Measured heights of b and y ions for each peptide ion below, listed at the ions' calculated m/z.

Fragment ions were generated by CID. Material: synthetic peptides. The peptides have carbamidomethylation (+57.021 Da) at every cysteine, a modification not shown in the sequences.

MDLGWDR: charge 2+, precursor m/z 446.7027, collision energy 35
175.119 | 5% y1
247.075 | 58% b2
267.127 | 1% y4²⁺
290.146 | 14% y2
323.669 | 7% y5²⁺
360.159 | 32% b3
381.182 | 1% y6²⁺
417.180 | 9% b4
476.225 | 23% y3
533.247 | 80% y4
603.260 | 5% b5
646.331 | 100% y5
718.286 | 4% b6
761.358 | 39% y6

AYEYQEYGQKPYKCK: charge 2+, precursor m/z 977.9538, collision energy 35
307.143 | 16% y2
364.150 | 10% b3
435.238 | 10% y3
476.258 | 3% y7²⁺
527.214 | 7% b4
586.300 | 5% y9²⁺
598.302 | 5% y4
630.780 | 1% b10²⁺
655.272 | 7% b5
679.307 | 5% b11²⁺
695.354 | 100% y5
714.851 | 5% y11²⁺
784.315 | 22% b6
823.449 | 33% y6
824.886 | 31% b13²⁺
860.904 | 5% y13²⁺
904.901 | 3% b14²⁺
942.435 | 4% y14²⁺
947.378 | 23% b7
951.508 | 7% y7
1004.400 | 7% b8
1008.530 | 46% y8
1132.458 | 17% b9
1171.593 | 43% y9
1260.553 | 8% b10
1300.635 | 20% y10
1357.606 | 2% b11
1428.694 | 5% y11
1520.669 | 5% b12
1591.757 | 2% y12
1648.764 | 8% b13
1720.800 | 1% y13

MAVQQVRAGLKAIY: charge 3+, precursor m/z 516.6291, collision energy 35
182.081 | 3% y1
203.085 | 15% b2
247.652 | 1% y4²⁺
295.165 | 1% y2
302.153 | 8% b3
304.194 | 1% y5²⁺
366.202 | 1% y3
368.224 | 1% y7²⁺
407.224 | 3% b7²⁺
430.212 | 2% b4
442.742 | 1% b8²⁺
446.274 | 8% y8²⁺
471.253 | 1% b9²⁺
494.297 | 2% y4
495.808 | 12% y9²⁺
527.795 | 1% b10²⁺
558.270 | 3% b5
591.842 | 1% b11²⁺
607.381 | 2% y5
623.867 | 47% y11²⁺
627.361 | 4% b12²⁺
657.339 | 3% b6
664.403 | 3% y6
673.401 | 100% y12²⁺
683.903 | 14% b13²⁺
708.920 | 70% y13²⁺
735.440 | 5% y7
813.440 | 1% b7
884.477 | 1% b8
891.541 | 1% y8
941.499 | 1% b9
990.609 | 1% y9
1054.583 | 1% b10
1118.668 | 1% y10
1246.727 | 1% y11

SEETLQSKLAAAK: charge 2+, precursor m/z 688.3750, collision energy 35
217.082 | 15% b2
218.150 | 17% y2
289.187 | 19% y3
346.124 | 15% b3
360.224 | 24% y4
408.751 | 6% y8²⁺
447.172 | 17% b4
452.225 | 2% b8²⁺
465.293 | 12% y9²⁺
473.308 | 29% y5
508.767 | 2% b9²⁺
515.816 | 61% y10²⁺
544.285 | 1% b10²⁺
560.256 | 21% b5
580.338 | 68% y11²⁺
601.403 | 28% y6
615.322 | 1% b12²⁺
644.859 | 5% y12²⁺
775.347 | 10% b7
816.494 | 100% y8
903.442 | 6% b8
929.578 | 53% y9
1016.526 | 20% b9
1030.625 | 33% y10
1087.563 | 21% b10
1158.600 | 23% b11
1159.668 | 33% y11
1229.637 | 26% b12
1288.711 | 1% y12